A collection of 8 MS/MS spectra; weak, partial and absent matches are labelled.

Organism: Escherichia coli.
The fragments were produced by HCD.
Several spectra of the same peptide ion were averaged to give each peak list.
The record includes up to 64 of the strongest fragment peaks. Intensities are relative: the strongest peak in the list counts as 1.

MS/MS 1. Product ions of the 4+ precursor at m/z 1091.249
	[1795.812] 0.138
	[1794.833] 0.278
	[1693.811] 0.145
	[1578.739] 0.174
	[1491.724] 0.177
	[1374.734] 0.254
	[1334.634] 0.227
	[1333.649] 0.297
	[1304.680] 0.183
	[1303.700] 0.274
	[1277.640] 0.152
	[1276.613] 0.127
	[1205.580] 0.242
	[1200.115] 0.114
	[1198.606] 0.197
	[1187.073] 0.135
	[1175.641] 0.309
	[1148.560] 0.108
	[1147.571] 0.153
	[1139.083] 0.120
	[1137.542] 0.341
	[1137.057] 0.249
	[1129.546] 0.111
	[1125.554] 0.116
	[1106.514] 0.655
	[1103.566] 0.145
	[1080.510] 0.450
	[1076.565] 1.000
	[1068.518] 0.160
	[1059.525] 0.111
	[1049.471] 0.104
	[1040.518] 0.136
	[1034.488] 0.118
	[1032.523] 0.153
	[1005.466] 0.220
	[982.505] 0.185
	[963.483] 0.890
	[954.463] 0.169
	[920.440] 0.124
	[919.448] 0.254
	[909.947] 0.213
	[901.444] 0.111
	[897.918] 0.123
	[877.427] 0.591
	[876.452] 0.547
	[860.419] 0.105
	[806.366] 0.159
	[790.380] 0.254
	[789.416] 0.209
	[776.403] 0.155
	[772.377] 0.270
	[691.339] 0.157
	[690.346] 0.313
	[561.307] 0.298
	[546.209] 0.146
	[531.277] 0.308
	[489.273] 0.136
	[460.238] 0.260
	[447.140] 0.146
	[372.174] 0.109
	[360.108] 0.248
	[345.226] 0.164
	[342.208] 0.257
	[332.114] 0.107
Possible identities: {"GIQVMEEAPDADDLMLAEN[Deamidated]TADEDAAEAAAQVLSSVESEIGR": "weak, 60%", "other": "weak, 40%"}
Peak identities:
345.226 → y3
360.108 → internal DED
561.307 → y5
690.346 → y6
691.339 → y6 iso1
789.416 → y7
876.452 → y8
963.483 → y9
1059.525 → y10-NH3
1076.565 → y10
1175.641 → y11
1303.700 → y12
1374.734 → y13

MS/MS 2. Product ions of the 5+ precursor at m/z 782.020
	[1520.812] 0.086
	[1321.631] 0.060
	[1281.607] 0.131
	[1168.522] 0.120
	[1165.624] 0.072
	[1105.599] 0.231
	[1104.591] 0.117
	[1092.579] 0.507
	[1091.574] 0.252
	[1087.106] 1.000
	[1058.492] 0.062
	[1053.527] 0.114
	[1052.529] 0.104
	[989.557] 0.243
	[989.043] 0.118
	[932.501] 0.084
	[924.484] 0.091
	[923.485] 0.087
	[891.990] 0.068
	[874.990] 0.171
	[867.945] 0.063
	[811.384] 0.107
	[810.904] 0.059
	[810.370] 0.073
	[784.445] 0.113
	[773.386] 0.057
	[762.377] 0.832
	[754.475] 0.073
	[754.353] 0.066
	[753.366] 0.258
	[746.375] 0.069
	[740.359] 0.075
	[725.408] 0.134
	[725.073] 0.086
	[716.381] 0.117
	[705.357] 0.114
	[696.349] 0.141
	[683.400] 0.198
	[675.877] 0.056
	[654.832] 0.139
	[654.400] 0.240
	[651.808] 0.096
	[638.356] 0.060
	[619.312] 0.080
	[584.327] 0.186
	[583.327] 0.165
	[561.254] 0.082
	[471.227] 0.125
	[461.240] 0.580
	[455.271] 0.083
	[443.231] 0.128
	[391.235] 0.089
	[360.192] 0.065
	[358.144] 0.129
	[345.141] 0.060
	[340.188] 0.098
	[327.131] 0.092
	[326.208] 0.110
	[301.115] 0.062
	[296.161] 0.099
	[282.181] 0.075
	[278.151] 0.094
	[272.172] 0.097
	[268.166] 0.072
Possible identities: {"HSADEITVRDLATNPIPVLDGELVGALRPSDAPLTPR": "strong, 90%"}
Peak identities:
272.172 → y2
282.181 → internal APL
619.312 → b11(2+)
654.400 → y6
654.832 → b12(2+)
675.877 → y13(2+)
696.349 → b13-H2O(2+)
705.357 → b13(2+)
725.073 → y21(3+)
725.408 → y14(2+)
753.366 → b14-H2O(2+)
762.377 → b14(2+)
810.904 → b15(2+)
874.990 → y17(2+)
932.501 → y18(2+)
989.043 → y19(2+)
989.557 → y19(2+) iso1
1087.106 → y21(2+)
1092.579 → y10-NH3

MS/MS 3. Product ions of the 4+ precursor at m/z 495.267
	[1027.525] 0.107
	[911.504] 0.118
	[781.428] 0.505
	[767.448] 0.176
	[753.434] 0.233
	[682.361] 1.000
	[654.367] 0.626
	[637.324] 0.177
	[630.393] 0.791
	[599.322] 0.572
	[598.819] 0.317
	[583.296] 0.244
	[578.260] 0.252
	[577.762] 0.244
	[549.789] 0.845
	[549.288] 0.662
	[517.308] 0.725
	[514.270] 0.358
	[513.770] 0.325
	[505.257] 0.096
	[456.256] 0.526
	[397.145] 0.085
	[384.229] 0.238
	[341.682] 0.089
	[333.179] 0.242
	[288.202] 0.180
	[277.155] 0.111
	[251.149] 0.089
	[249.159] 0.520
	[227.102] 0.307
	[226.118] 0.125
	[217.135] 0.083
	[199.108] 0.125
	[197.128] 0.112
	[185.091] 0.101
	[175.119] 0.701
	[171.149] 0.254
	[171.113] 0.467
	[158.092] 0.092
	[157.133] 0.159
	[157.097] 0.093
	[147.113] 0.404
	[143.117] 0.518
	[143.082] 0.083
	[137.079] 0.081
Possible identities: {"GN[Deamidated]ARPSVVVADSGHLTQLR": "very strong, 99%"}
Peak identities:
143.117 → internal VA-CO
157.097 → internal PS-CO
158.092 → y1-NH3
171.113 → internal VA
175.119 → y1
185.091 → internal PS
251.149 → internal HL
288.202 → y2
384.229 → y6(2+)
397.145 → internal DSGH
456.256 → y8(2+)
505.257 → y9-NH3(2+)
513.770 → y9(2+)
514.270 → y9(2+) iso1
517.308 → y4
549.288 → y10(2+)
549.789 → y10(2+) iso1
598.819 → y11(2+)
630.393 → y5
767.448 → y6
911.504 → y8

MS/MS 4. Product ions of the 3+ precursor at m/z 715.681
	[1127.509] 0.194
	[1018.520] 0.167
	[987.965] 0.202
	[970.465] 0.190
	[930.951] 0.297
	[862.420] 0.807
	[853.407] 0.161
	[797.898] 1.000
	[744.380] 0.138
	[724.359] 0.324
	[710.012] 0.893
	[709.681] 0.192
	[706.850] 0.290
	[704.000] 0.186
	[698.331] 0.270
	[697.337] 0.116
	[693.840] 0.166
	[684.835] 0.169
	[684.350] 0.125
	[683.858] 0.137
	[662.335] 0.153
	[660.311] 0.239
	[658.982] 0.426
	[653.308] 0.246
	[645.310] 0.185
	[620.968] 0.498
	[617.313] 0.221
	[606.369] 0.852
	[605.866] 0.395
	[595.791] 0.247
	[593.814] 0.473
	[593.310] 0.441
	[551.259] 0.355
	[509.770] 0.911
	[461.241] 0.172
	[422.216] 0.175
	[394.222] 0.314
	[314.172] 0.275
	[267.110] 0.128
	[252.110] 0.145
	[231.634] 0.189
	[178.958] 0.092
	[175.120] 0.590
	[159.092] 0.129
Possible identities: {"GLNHEFKEGDWAVAEMRR": "very strong, 99%"}
Peak identities:
159.092 → W immonium
175.120 → y1
231.634 → y3(2+)
252.110 → internal NH
267.110 → internal HE
394.222 → a4
422.216 → b4
509.770 → y8(2+)
551.259 → b5
595.791 → y10(2+)
620.968 → y15(3+)
645.310 → y5-NH3
658.982 → y16(3+)
660.311 → y11(2+)
662.335 → y5
698.331 → b6
709.681 → precursor-H2O(3+)
710.012 → precursor-NH3(3+)
724.359 → y12(2+)
744.380 → y6-NH3
797.898 → y13(2+)
853.407 → y14-H2O(2+)
862.420 → y14(2+)
930.951 → y15(2+)
987.965 → y16(2+)
1018.520 → y8
1127.509 → b10

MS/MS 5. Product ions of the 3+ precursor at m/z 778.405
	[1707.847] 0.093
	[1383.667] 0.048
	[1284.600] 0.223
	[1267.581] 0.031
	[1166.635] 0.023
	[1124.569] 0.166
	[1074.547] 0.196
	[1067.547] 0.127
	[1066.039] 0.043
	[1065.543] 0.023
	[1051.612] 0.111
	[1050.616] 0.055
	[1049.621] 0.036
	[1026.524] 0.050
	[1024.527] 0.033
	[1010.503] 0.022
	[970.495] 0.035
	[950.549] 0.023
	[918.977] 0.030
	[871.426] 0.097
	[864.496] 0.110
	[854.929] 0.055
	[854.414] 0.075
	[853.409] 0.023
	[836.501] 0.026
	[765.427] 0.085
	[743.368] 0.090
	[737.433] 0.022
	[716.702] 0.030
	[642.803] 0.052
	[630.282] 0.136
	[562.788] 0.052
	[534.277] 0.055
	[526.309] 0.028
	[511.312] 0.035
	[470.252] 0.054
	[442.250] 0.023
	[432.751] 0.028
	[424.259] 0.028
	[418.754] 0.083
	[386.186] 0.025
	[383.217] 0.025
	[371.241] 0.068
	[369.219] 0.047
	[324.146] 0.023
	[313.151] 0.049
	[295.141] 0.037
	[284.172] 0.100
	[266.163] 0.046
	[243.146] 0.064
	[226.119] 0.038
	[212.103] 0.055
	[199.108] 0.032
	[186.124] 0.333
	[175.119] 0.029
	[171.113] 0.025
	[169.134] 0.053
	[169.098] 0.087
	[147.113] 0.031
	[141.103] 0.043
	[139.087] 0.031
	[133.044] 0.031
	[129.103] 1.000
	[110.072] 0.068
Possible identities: {"GKPTNKPNLVC[Carbamidomethyl]GPVQIC[Carbamidomethyl]WHK": "very strong, 99%"}
Peak identities:
110.072 → H immonium
129.103 → y1-H2O
133.044 → C(cam) immonium
147.113 → y1
169.098 → b2-NH3
171.113 → internal PT-CO
186.124 → b2
199.108 → internal PT
212.103 → internal PN
243.146 → internal NK
266.163 → y2-H2O
284.172 → y2
295.141 → internal PTN-H2O
313.151 → internal PTN
324.146 → internal WH
424.259 → internal PNLV
470.252 → y3
534.277 → y8(2+)
562.788 → y9(2+)
630.282 → y4
642.803 → y10(2+)
716.702 → y18(3+)
743.368 → y5
871.426 → y6
950.549 → b9
970.495 → y7
1049.621 → b10
1065.543 → y18-H2O(2+)
1066.039 → y18-NH3(2+)
1067.547 → y8
1074.547 → y18(2+)
1124.569 → y9
1267.581 → y10-NH3
1284.600 → y10
1383.667 → y11
1707.847 → y14

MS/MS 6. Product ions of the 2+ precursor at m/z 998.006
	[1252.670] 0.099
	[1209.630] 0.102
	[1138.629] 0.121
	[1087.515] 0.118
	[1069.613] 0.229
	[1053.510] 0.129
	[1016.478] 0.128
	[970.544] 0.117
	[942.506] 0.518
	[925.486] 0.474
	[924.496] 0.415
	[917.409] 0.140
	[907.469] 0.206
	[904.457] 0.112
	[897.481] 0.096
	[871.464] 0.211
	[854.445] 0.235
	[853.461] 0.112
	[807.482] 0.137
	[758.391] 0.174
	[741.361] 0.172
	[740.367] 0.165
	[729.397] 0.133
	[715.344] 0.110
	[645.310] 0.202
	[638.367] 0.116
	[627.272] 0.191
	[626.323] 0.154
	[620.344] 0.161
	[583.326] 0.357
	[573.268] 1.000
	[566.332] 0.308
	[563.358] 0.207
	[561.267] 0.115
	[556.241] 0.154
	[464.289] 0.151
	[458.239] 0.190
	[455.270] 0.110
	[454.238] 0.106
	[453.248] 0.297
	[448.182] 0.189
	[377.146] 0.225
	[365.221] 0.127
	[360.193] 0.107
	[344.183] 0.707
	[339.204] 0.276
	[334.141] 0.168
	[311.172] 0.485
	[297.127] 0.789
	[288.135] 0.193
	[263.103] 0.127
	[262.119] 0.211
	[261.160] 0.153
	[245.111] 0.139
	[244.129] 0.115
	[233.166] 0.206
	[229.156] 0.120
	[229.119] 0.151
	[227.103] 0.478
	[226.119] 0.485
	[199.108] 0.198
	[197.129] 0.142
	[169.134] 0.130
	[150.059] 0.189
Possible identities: {"GTFPQLNLAPVNFDALFM": "strong, 90%"}
Peak identities:
150.059 → y1
288.135 → b3-H2O
297.127 → y2
311.172 → internal PVN
334.141 → internal FDA
339.204 → internal PQL
377.146 → internal NFD
448.182 → internal NFDA
453.248 → internal PQLN
458.239 → internal PVNF
566.332 → internal PQLNL
573.268 → internal PVNFD
740.367 → b7-H2O
741.361 → b7-NH3
758.391 → b7
853.461 → b8-H2O
854.445 → b8-NH3
871.464 → b8
924.496 → b9-H2O
925.486 → b9-NH3
942.506 → b9
1053.510 → y9
1138.629 → b11
1252.670 → b12

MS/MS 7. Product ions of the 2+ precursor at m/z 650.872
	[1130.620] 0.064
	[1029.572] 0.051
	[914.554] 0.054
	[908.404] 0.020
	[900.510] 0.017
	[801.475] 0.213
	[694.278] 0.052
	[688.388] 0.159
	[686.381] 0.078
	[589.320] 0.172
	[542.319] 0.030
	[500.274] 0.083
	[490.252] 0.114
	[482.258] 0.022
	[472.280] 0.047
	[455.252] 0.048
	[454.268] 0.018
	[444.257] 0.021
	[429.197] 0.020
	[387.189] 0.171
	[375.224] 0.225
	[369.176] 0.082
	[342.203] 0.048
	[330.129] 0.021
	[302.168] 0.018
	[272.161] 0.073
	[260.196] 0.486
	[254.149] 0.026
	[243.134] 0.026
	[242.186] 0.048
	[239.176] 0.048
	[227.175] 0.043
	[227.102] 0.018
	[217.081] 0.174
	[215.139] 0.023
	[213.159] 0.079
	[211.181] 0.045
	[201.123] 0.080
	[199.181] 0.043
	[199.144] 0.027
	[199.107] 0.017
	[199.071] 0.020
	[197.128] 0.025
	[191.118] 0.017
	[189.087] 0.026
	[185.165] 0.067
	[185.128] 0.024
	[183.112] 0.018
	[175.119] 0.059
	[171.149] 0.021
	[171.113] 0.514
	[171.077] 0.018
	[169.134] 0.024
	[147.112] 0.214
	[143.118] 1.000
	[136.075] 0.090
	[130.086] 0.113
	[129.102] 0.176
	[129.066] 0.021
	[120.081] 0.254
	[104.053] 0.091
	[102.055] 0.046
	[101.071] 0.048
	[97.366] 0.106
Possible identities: {"GITDILVVDN[Deamidated]LK": "very strong, 99%"}
Peak identities:
129.102 → y1-H2O
130.086 → y1-NH3
143.118 → a2
147.112 → y1
171.113 → b2
171.149 → internal VV-CO
185.165 → internal LV-CO
189.087 → internal TD-CO
197.128 → internal IT-H2O
199.071 → internal TD-H2O
199.144 → internal VV
199.181 → internal IL-CO
213.159 → internal LV
215.139 → internal IT
217.081 → internal TD
227.175 → internal IL
242.186 → y2-H2O
254.149 → b3-H2O
260.196 → y2
272.161 → b3
330.129 → internal VDN[Deamidated]
342.203 → internal DIL
369.176 → b4-H2O
375.224 → y3
387.189 → b4
429.197 → internal VVDN[Deamidated]
472.280 → a5
482.258 → b5-H2O
490.252 → y4
500.274 → b5
589.320 → y5
688.388 → y6
801.475 → y7
914.554 → y8
1029.572 → y9
1130.620 → y10

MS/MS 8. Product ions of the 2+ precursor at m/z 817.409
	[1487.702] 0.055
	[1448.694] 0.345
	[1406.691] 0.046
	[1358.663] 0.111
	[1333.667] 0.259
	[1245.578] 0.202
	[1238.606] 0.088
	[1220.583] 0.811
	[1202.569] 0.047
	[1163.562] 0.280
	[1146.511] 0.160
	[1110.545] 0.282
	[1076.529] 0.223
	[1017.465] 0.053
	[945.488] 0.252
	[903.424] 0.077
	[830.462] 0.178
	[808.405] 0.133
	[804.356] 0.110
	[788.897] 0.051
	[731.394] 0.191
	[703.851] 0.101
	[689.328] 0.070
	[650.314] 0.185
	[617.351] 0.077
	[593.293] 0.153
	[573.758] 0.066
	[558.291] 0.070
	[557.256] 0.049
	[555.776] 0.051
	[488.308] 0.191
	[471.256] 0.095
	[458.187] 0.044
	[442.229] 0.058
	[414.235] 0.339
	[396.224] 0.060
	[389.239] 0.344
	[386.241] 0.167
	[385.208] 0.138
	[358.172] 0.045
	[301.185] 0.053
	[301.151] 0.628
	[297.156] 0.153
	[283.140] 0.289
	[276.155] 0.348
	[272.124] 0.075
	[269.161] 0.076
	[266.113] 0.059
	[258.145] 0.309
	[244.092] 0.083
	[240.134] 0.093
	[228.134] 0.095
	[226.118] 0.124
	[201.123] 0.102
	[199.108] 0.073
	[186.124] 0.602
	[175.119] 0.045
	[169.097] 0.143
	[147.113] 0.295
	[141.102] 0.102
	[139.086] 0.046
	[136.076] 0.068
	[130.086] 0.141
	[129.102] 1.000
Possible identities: {"GKDLGSMDVNEVIEK": "very strong, 99%"}
Peak identities:
129.102 → y1-H2O
130.086 → y1-NH3
147.113 → y1
169.097 → b2-NH3
186.124 → b2
244.092 → internal NE
258.145 → y2-H2O
276.155 → y2
283.140 → b3-H2O
301.151 → b3
386.241 → a4
389.239 → y3
396.224 → b4-H2O
414.235 → b4
442.229 → internal VNEV
458.187 → internal DVNE
471.256 → b5
488.308 → y4
558.291 → b6
573.758 → b11(2+)
617.351 → y5
689.328 → b7
731.394 → y6
788.897 → y14(2+)
804.356 → b8
808.405 → precursor-H2O(2+)
830.462 → y7
903.424 → b9
945.488 → y8
1017.465 → b10
1076.529 → y9
1146.511 → b11
1163.562 → y10
1202.569 → y11-H2O
1220.583 → y11
1245.578 → b12
1333.667 → y12
1358.663 → b13
1448.694 → y13
1487.702 → b14